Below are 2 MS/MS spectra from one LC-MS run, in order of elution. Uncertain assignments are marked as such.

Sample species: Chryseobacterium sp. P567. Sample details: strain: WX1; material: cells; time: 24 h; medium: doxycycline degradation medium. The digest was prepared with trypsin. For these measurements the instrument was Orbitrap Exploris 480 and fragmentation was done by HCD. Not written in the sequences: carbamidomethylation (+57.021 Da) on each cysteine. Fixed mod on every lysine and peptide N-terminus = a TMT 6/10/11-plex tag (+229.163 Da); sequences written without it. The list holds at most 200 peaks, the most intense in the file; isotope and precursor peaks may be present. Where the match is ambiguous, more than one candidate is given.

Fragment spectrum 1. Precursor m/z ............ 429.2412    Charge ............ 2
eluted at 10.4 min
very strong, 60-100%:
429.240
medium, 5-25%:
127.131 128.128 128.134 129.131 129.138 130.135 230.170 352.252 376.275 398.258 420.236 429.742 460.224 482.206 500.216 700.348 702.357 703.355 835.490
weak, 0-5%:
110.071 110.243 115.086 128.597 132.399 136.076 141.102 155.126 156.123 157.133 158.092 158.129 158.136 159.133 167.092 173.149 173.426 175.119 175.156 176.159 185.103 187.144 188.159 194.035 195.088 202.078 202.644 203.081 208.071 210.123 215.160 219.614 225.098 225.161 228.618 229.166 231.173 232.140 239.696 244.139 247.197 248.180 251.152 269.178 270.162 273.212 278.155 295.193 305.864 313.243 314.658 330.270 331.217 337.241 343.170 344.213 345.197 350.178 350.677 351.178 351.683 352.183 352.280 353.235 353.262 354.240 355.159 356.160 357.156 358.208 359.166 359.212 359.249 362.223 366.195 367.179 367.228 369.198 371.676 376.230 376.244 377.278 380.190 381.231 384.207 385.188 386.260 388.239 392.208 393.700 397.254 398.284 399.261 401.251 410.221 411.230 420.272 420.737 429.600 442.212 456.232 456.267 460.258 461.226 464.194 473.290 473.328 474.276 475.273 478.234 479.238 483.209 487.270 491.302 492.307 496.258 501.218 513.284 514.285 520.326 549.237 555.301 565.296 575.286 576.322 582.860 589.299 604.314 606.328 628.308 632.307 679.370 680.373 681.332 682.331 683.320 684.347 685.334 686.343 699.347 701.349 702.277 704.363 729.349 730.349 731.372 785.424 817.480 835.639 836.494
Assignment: unidentified

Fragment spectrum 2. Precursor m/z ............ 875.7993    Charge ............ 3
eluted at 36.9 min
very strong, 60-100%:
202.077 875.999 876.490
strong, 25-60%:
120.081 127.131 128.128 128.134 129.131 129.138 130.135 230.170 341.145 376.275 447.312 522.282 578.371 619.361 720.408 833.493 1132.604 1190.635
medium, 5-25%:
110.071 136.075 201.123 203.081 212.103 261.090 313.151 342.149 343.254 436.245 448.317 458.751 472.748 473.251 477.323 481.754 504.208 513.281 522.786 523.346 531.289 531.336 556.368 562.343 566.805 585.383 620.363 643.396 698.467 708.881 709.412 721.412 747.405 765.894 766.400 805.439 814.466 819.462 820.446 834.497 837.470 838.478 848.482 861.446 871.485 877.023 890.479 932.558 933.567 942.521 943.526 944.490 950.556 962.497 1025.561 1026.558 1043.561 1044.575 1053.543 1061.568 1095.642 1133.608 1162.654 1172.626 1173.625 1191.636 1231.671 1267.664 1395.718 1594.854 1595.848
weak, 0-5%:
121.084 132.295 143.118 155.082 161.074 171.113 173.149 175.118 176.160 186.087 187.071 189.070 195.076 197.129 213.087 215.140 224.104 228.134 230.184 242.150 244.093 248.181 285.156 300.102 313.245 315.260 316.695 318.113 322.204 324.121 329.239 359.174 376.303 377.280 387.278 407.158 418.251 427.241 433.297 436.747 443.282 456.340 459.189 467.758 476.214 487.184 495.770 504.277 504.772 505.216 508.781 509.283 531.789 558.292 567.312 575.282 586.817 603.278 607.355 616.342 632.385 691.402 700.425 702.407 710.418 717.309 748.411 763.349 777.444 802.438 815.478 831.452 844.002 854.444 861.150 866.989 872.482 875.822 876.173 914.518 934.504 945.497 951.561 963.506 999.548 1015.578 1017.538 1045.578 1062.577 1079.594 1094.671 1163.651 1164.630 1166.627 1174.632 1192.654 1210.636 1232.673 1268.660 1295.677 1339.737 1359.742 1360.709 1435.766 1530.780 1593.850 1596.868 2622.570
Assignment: VNISGNGATFPNEYVITGDAK
Conf.: very strong
Lower-ranked matches: none in contention
Matched intensity: 44%
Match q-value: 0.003
Fragment assignments: 120.081 [F immonium]; 121.084 [F immonium iso1]; 127.131 [tag reporter]; 128.128 [tag reporter]; 128.134 [tag reporter]; 129.131 [tag reporter]; 129.138 [tag reporter]; 130.135 [tag reporter]; 136.075 [Y immonium]; 230.170 [cleaved tag]; 244.093 [GDA internal]; 329.239 [b1]; 341.145 [PNE internal]; 342.149 [PNE internal iso1]; 359.174 [FPN internal]; 376.275 [y1]; 377.280 [y1 iso1]; 407.158 [NEY internal]; 443.282 [b2]; 447.312 [y2]; 448.317 [y2 iso1]; 504.208 [PNEY internal]; 505.216 [PNEY internal iso1]; 556.368 [b3]; 562.343 [y3]; 603.278 [PNEYV internal]; 619.361 [y4]; 620.363 [y4 iso1]; 643.396 [b4]; 700.425 [b5]; 702.407 [y5-H2O]; 720.408 [y5]; 721.412 [y5 iso1]; 814.466 [b6]; 833.493 [y6]; 834.497 [y6 iso1]; 871.485 [b7]; 872.482 [b7 iso1]; 932.558 [y7]; 933.567 [y7 iso1]; 942.521 [b8]; 943.526 [b8 iso1]; 1015.578 [a9]; 1025.561 [b9-H2O]; 1026.558 [b9-H2O iso1]; 1043.561 [b9]; 1172.626 [b10-H2O]; 1173.625 [b10-H2O iso1]; 1174.632 [b10-H2O iso2]; 1190.635 [b10]; 1191.636 [b10 iso1]; 1435.766 [y11]; 1530.780 [b13]
Likely co-fragmented peptide: STITDNTVAVQGMEIQMTTK (3+, m/z 876.13): 418.251 [b2]; 477.323 [y2]; 531.336 [b3]; 578.371 [y3]; 632.385 [b4]; 709.412 [y4]; 747.405 [b5]; 837.470 [y5]; 861.446 [b6]; 950.556 [y6]; 962.497 [b7]; 1061.568 [b8]; 1079.594 [y7]; 1132.604 [b9]; 1210.636 [y8]; 1231.671 [b10]; 1267.664 [y9]; 1395.718 [y10]